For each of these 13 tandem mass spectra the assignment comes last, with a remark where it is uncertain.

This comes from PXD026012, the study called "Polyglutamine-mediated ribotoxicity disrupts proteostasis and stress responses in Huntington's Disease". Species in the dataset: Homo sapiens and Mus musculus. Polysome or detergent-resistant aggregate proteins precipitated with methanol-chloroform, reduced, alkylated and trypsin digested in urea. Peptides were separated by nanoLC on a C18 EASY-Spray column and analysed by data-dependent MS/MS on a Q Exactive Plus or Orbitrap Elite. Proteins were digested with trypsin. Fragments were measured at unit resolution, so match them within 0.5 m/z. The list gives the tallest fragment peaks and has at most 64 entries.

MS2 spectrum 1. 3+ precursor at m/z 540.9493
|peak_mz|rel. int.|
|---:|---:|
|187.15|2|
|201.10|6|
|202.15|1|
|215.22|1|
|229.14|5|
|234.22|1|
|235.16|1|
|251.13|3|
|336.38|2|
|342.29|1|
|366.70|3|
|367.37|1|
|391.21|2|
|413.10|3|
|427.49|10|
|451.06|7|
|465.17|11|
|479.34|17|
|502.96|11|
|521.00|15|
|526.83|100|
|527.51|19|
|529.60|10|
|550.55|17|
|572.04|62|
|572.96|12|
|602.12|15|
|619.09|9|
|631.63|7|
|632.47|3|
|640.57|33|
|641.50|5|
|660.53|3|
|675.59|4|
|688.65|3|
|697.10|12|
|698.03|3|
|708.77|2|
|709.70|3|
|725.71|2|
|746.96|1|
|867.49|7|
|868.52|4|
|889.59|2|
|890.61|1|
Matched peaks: 366.70 y5++, 572.04 y9++, 640.57 y10++, 427.49 y10+++, 697.10 y11++, 465.17 y11+++, 502.96 y12+++, 229.14 b2+, 479.34 b4+, 889.59 b8+, 201.10 a2+, 890.61 b8+ isotope
Sequences that fit:
* DLLHPSPEEEK(carb)RK | 0.30
Observed mass: 1619.826 Da

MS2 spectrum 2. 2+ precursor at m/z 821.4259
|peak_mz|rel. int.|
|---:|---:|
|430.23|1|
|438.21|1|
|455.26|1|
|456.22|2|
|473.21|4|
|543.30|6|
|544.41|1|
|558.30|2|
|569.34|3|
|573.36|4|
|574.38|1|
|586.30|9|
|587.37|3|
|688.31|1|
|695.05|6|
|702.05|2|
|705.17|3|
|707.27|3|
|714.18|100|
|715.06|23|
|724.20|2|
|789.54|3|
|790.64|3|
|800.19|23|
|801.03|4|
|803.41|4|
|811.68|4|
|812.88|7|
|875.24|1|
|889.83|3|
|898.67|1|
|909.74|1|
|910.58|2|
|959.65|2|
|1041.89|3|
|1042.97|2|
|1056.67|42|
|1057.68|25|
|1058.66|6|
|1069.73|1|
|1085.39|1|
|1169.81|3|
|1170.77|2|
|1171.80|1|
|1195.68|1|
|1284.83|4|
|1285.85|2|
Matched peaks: 573.36 y5+, 789.54 y7+, 1056.67 y10+, 1169.81 y11+, 1284.83 y12+, 707.27 y13++, 473.21 b4+, 586.30 b5+, 569.34 b5-NH3+, 558.30 a5+, 574.38 y5+ isotope, 587.37 b5+ isotope, 1057.68 y10+ isotope, 1285.85 y12+ isotope
Sequences that fit:
* (carb)-GEKDIPGLTDTTVPR | 0.90
Modifications: carbamylation on the N-terminus
Error: +0.2 ppm
Observed mass: 1640.837 Da
Residues whose order the peaks leave open: G1-E2, P6-L8, T9-D10, T11-R15

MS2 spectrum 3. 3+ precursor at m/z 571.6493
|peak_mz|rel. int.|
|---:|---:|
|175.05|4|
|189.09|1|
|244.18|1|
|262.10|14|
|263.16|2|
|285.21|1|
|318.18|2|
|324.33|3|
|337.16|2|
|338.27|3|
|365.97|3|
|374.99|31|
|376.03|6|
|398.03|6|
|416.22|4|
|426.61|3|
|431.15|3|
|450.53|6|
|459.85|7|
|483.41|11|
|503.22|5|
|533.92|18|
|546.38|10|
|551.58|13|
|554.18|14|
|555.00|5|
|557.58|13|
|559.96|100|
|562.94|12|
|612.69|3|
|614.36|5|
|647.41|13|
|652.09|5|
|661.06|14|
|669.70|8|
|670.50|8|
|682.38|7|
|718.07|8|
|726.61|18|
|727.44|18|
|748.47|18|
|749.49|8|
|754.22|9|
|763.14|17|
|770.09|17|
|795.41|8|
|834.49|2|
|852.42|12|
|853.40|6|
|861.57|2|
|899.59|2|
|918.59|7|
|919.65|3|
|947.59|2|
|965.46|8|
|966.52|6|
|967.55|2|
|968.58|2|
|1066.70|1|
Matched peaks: 175.05 y1+, 262.10 y2+, 546.38 y4+, 647.41 y5+, 324.33 y5++, 748.47 y6+, 374.99 y6++, 861.57 y7+, 918.59 y8+, 459.85 y8++, 763.14 y13++, 189.09 b2+, 682.38 b6+, 795.41 b7+, 852.42 b8+, 965.46 b9+, 483.41 b9++, 533.92 b10++, 726.61 b13++, 770.09 b14++, 318.18 b3-H2O+, 661.06 b12-H2O++, 749.49 y6+ isotope, 853.40 b8+ isotope, 919.65 y8+ isotope, 966.52 b9+ isotope
Sequences that fit:
* TSFFQALGITTK(carb)ISR | 0.90
Modifications: carbamylation on K12
Error: +0.2 ppm
Observed mass: 1711.926 Da
Residues whose order the peaks leave open: T1-S2, F3-A6, K12-I13

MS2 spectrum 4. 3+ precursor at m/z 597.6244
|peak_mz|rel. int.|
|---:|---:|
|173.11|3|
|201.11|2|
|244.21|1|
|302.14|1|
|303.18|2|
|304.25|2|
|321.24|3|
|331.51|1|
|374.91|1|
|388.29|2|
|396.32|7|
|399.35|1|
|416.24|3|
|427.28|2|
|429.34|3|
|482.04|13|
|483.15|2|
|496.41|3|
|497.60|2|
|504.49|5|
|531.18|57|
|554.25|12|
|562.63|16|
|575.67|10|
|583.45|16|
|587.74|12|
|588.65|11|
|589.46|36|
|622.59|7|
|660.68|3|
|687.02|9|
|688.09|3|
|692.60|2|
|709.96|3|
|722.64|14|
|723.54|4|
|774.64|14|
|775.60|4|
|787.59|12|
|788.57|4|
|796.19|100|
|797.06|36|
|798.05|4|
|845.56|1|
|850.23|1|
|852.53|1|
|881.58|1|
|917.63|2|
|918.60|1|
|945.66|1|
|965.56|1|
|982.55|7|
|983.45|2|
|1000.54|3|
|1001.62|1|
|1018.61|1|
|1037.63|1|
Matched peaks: 396.32 y5++, 554.25 y8++, 622.59 y9++, 687.02 y10++, 722.64 y11++, 796.19 y12++, 531.18 y12+++, 201.11 b2+, 1000.54 b9+, 982.55 b9-H2O+, 173.11 a2+, 983.45 b9-H2O+ isotope, 1001.62 b9+ isotope
Sequences that fit:
* TVFAEHISDEC(cam)K(carb)RR | 0.80
Observed mass: 1789.851 Da

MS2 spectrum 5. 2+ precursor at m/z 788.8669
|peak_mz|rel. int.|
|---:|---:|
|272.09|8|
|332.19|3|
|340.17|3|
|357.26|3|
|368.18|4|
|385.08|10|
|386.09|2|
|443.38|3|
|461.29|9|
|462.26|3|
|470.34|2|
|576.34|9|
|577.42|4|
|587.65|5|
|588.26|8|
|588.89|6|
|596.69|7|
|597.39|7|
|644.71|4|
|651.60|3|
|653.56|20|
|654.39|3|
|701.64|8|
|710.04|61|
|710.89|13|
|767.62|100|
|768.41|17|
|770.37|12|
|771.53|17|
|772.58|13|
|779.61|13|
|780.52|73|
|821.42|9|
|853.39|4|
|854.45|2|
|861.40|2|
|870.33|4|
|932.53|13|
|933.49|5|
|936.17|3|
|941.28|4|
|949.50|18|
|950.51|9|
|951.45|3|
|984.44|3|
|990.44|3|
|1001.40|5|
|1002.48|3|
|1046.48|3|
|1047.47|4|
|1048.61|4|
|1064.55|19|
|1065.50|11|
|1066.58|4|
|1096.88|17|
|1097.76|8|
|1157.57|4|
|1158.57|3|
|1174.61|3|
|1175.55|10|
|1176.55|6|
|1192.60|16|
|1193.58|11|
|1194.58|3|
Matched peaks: 332.19 y3+, 461.29 y4+, 576.34 y5+, 821.42 y7+, 949.50 y8+, 1064.55 y9+, 1192.60 y10+, 653.56 y11++, 710.04 y12++, 272.09 b2+, 870.33 b7+, 1001.40 b8+, 443.38 y4-H2O+, 932.53 y8-NH3+, 1046.48 y9-H2O+, 1047.47 y9-NH3+, 1174.61 y10-H2O+, 1175.55 y10-NH3+, 853.39 b7-NH3+, 984.44 b8-NH3+, 357.26 a3+, 462.26 y4+ isotope, 577.42 y5+ isotope, 854.45 b7-NH3+ isotope, 933.49 y8-NH3+ isotope, 950.51 y8+ isotope, 1002.48 b8+ isotope, 1065.50 y9+ isotope, 1176.55 y10-NH3+ isotope, 1193.58 y10+ isotope
Sequences that fit:
* (carb)-DLIQDQNMDEKGK | 0.85
Modifications: carbamylation on the N-terminus
Error: -0.4 ppm
Observed mass: 1575.719 Da
Residues whose order the peaks leave open: K11-K13

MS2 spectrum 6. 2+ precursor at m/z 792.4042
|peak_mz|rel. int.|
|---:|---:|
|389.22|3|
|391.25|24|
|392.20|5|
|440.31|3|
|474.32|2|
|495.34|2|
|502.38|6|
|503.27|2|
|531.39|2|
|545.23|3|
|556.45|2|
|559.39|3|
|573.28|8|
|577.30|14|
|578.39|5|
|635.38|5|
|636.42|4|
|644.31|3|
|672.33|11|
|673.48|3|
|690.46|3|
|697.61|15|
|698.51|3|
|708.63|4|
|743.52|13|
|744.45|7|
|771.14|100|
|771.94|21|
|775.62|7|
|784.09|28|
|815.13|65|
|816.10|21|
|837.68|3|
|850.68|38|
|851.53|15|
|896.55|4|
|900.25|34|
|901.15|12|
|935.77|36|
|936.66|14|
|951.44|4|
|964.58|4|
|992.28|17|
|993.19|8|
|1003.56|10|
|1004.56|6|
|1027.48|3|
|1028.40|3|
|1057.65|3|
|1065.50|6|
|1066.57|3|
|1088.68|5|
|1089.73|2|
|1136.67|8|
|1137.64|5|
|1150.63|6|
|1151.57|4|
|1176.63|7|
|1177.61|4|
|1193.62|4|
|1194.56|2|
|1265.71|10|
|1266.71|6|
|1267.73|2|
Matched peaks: 391.25 y3+, 577.30 y4+, 690.46 y5+, 951.44 y7+, 1065.50 y8+, 1136.67 y9+, 1265.71 y10+, 697.61 y11++, 1193.62 b9+, 559.39 y4-H2O+, 672.33 y5-H2O+, 502.38 b4-NH3+, 1176.63 b9-NH3+, 392.20 y3+ isotope, 503.27 b4-NH3+ isotope, 578.39 y4+ isotope, 1066.57 y8+ isotope, 1137.64 y9+ isotope, 1177.61 b9-NH3+ isotope, 1194.56 b9+ isotope, 1266.71 y10+ isotope
Sequences that fit:
* (carb)-FKEANNFLWPFK | 0.40
Observed mass: 1582.794 Da

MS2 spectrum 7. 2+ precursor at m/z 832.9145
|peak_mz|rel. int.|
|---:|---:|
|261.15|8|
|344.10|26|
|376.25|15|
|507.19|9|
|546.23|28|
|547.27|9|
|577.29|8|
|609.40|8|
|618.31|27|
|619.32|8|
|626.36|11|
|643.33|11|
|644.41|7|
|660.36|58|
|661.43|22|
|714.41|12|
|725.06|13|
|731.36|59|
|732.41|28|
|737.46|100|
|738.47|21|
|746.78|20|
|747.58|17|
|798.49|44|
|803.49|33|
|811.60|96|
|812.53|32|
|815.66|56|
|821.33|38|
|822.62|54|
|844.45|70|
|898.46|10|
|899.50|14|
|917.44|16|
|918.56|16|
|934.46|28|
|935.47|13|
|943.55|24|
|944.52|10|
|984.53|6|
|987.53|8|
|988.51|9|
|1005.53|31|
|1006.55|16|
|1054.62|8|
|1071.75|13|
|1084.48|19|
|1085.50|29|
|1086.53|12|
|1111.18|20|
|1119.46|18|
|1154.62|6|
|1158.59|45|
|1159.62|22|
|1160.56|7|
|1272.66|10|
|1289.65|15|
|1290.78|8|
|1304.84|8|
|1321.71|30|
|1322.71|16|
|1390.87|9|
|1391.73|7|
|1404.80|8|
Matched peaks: 261.15 y2+, 376.25 y3+, 546.23 y5+, 660.36 y6+, 731.36 y7+, 844.45 y8+, 943.55 y9+, 1158.59 y11+, 1321.71 y12+, 344.10 b3+, 507.19 b4+, 821.33 b7+, 934.46 b8+, 1005.53 b9+, 1119.46 b10+, 1289.65 b12+, 1404.80 b13+, 643.33 y6-NH3+, 1054.62 y10-NH3+, 1304.84 y12-NH3+, 577.29 b5-NH3+, 917.44 b8-NH3+, 987.53 b9-H2O+, 988.51 b9-NH3+, 1272.66 b12-NH3+, 547.27 y5+ isotope, 661.43 y6+ isotope, 732.41 y7+ isotope, 935.47 b8+ isotope, 944.52 y9+ isotope, 1006.55 b9+ isotope, 1159.62 y11+ isotope, 1290.78 b12+ isotope, 1322.71 y12+ isotope
Sequences that fit:
* DGK(carb)YSQVLANGLDNK | 0.85
Modifications: carbamylation on K3
Error: -1.3 ppm
Observed mass: 1663.814 Da
Residues whose order the peaks leave open: D1-K3, S5-Q6, G11-L12, N14-K15

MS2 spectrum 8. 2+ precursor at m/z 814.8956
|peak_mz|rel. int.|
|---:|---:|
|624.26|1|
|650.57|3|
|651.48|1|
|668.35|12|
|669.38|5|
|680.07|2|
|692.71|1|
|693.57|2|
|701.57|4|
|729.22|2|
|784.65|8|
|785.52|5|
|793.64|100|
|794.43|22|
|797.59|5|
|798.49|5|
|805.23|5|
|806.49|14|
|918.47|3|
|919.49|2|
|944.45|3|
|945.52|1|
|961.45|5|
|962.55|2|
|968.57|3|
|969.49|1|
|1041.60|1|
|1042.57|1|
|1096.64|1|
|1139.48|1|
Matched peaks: 668.35 y6+, 805.23 y7+, 968.57 y8+, 961.45 b7+, 944.45 b7-NH3+, 669.38 y6+ isotope, 945.52 b7-NH3+ isotope, 962.55 b7+ isotope, 969.49 y8+ isotope
Sequences that fit:
* (carb)-INFDKYHPGYFGK | 0.35
Observed mass: 1627.777 Da

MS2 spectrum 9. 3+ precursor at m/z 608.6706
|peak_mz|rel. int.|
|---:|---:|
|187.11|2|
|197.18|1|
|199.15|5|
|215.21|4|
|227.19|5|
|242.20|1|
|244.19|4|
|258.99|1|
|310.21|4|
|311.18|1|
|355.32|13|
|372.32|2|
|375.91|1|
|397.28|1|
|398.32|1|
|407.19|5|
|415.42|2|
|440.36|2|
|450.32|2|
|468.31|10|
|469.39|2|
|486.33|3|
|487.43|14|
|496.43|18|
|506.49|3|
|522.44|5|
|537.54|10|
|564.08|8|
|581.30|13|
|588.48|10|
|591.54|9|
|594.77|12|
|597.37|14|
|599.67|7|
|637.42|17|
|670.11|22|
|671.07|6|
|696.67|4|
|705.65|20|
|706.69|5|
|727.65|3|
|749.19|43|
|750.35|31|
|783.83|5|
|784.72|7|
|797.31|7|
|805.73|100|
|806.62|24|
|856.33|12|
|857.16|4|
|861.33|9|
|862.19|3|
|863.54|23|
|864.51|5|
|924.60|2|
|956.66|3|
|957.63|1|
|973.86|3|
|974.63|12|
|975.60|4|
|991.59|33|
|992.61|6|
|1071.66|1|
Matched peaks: 506.49 y10++, 564.08 y11++, 705.65 y14++, 749.19 y15++, 805.73 y16++, 537.54 y16+++, 856.33 y17++, 215.21 b2+, 486.33 b5+, 310.21 b3-H2O+, 468.31 b5-H2O+, 581.30 b6-H2O+, 670.11 y13++ or b13-NH3++
Sequences that fit:
* LTLSALVDGK(carb)SINAGGHK | 0.85
Modifications: carbamylation on K10
Error: -0.1 ppm
Observed mass: 1822.990 Da
Residues whose order the peaks leave open: L6-V7, G9-K18

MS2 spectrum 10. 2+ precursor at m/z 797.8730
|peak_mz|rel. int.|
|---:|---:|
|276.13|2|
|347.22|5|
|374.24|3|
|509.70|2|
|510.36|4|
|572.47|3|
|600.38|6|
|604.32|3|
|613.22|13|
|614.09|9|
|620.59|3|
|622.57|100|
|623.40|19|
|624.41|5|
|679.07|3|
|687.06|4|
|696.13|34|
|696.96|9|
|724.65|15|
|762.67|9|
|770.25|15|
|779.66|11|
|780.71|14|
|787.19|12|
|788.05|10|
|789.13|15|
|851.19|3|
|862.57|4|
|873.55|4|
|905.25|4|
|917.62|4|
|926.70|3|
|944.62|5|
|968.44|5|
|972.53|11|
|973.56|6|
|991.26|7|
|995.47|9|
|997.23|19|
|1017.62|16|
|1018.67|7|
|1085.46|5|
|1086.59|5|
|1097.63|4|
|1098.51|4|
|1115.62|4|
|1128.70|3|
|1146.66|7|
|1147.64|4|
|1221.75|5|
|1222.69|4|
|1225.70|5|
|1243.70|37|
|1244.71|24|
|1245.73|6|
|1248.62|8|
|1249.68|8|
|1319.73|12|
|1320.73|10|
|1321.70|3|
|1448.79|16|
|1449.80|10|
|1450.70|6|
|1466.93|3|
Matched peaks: 276.13 y2+, 347.22 y3+, 510.36 y4+, 623.40 y5+, 995.47 y9+, 1146.66 y10+, 1243.70 y11+, 622.57 y11++, 696.13 y12++, 724.65 y13++, 600.38 b5+, 972.53 b9+, 1085.46 b10+, 1248.62 b11+, 1319.73 b12+, 1448.79 b13+, 1128.70 y10-H2O+, 1225.70 y11-H2O+, 572.47 a5+, 789.13 precursor-H2O++, 624.41 y5+ isotope, 973.56 b9+ isotope, 1147.64 y10+ isotope, 1244.71 y11+ isotope, 1249.68 b11+ isotope, 1320.73 b12+ isotope, 1449.80 b13+ isotope
Sequences that fit:
* FGFPEGSVELYAEK with a sodium ion in place of a proton (+21.982 Da) (unlocalised) | 0.90
Observed mass: 1593.731 Da

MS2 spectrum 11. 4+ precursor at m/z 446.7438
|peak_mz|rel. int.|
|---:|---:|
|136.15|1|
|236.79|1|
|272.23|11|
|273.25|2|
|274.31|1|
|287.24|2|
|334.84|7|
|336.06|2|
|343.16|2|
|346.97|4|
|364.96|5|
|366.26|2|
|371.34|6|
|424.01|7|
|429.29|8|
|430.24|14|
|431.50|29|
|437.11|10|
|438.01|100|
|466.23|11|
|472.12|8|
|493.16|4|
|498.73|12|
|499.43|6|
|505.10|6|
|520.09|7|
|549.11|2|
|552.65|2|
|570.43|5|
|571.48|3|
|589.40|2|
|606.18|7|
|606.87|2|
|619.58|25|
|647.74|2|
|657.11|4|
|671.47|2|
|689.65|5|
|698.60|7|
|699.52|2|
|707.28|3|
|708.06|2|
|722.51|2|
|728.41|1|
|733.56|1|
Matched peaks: 272.23 y2+, 371.34 y3+, 364.96 b6++, 498.73 b9++, 549.11 b10++, 657.11 b12++
Sequences that fit:
* (cam)-KGEKDIPGLTDTTVPR | 0.25
* KGEKDIPGLTD(cam)TTVPR | 0.20
* KGEK(cam)DIPGLTDTTVPR | 0.10
* KGEKD(cam)IPGLTDTTVPR | 0.05
Observed mass: 1782.946 Da

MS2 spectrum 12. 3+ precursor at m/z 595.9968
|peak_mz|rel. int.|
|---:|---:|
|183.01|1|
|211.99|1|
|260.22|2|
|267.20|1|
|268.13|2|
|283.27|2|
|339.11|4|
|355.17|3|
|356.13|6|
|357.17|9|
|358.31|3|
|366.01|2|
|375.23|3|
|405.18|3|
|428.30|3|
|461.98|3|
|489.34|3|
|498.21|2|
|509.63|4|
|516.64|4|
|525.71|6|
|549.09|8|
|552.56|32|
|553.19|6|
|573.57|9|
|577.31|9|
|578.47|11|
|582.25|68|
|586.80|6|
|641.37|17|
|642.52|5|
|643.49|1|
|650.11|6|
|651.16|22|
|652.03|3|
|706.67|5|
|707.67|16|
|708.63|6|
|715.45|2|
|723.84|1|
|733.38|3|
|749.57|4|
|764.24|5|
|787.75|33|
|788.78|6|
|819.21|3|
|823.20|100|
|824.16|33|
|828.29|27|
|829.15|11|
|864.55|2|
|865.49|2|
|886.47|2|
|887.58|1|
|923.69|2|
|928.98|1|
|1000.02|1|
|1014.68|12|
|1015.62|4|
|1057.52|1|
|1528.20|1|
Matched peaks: no ion series assigned
Sequences that fit: no reliable match
Observed mass: 1784.969 Da

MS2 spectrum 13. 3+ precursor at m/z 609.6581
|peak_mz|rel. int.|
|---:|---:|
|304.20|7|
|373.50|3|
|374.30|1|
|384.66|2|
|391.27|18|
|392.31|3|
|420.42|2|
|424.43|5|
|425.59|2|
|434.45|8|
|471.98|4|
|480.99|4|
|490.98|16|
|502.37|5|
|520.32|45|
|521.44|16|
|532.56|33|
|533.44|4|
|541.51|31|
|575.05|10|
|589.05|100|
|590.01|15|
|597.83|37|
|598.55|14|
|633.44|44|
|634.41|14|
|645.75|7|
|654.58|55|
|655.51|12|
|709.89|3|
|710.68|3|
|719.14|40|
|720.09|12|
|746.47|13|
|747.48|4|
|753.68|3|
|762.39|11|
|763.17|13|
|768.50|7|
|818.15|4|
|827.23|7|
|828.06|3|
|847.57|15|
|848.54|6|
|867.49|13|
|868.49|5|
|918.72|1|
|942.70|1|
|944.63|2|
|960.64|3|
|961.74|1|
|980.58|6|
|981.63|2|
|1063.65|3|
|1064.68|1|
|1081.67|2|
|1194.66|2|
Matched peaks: 304.20 y2+, 391.27 y3+, 520.32 y4+, 633.44 y5+, 746.47 y6+, 847.57 y7+, 424.43 y7++, 960.64 y8+, 480.99 y8++, 768.50 b7+, 867.49 b8+, 434.45 b8++, 980.58 b9+, 490.98 b9++, 1081.67 b10+, 541.51 b10++, 1194.66 b11+, 597.83 b11++, 654.58 b12++, 719.14 b13++, 762.39 b14++, 827.23 b15++, 502.37 y4-H2O+, 471.98 y8-H2O++, 1063.65 b10-H2O+, 532.56 b10-H2O++, 589.05 b11-H2O++, 818.15 b15-H2O++, 392.31 y3+ isotope, 521.44 y4+ isotope, 634.41 y5+ isotope, 747.48 y6+ isotope, 848.54 y7+ isotope, 868.49 b8+ isotope, 961.74 y8+ isotope, 981.63 b9+ isotope
Sequences that fit:
* (cam)-GPVREGDVLTLLESER | 0.45
* GPVRE(cam)GDVLTLLESER | 0.15
* GPVREGD(cam)VLTLLESER | 0.10
Observed mass: 1825.952 Da